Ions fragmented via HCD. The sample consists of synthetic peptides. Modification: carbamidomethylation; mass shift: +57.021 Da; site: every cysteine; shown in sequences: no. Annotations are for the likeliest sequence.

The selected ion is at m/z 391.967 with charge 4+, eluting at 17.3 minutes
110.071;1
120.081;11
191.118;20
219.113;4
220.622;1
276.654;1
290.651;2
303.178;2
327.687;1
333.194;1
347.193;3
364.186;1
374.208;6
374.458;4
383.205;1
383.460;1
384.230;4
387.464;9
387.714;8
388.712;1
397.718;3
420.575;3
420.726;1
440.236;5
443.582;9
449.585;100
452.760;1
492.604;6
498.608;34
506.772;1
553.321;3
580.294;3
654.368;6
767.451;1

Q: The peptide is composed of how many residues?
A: 13 amino acid residues.

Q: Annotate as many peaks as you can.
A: 303.18 = y2; 440.24 = y3; 220.62 = y3 2+; 553.32 = y4; 654.37 = y5; 327.69 = y5 2+; 767.45 = y6; 384.23 = y6 2+; 452.76 = y7 2+; 420.58 = y10 3+; 449.59 = y11 3+; 498.61 = y12 3+; 374.21 = y12 4+; 219.11 = b2; 506.77 = b9 2+; 191.12 = a2; 387.46 = precursor-H2O 4+; 387.71 = precursor-NH3 4+; 110.07 = imm. H; 120.08 = imm. F; 374.46 = y12 4+ isotope

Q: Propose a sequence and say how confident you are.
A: AFSQRAHLTIHQR (0.99)